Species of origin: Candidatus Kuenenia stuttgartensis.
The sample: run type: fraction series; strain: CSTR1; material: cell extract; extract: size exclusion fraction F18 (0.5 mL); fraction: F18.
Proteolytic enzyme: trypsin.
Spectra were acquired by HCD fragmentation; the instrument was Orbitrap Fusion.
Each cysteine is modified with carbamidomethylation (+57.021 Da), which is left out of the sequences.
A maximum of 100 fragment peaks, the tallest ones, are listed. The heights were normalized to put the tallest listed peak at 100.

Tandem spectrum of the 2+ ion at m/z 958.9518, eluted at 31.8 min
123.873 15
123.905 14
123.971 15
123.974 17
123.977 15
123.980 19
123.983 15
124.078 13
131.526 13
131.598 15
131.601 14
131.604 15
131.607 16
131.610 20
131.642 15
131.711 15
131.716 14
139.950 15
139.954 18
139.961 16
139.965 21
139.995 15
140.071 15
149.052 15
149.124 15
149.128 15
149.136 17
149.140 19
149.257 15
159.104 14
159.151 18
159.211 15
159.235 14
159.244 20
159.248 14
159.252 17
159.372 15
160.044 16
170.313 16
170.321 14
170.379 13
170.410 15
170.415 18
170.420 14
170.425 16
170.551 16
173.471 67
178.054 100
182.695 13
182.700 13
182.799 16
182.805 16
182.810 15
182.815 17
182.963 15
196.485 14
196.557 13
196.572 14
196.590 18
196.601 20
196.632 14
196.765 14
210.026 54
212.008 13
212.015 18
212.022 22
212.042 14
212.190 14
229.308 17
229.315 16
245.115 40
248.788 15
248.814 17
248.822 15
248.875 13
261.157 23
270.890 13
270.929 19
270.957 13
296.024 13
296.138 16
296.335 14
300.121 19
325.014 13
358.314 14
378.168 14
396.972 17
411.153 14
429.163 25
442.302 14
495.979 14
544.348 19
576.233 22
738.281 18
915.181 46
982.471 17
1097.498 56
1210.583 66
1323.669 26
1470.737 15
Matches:
1. ESTEFIIDCYDALVNK [good, 90%]
Calculated mass: 1915.8873 Da
Backbone bonds with an ion: 7 of 15
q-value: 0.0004
Protein match: Putative mannose-1-phosphate guanylyltransferase (KsCSTR_34960, Q1Q6W7)
Protein positions: 423-438
Neutral mass: 1915.889 Da
Residues whose order the peaks leave open: E1-E4, C9-D11, A12-V14, N15-K16
Peak annotations: y2 = 261.157; b3-H2O = 300.121; b4-H2O = 429.163; y5 = 544.348; b5-H2O = 576.233; y8 = 982.471; y9 = 1097.498; y10 = 1210.583; y11 = 1323.669; y12 = 1470.737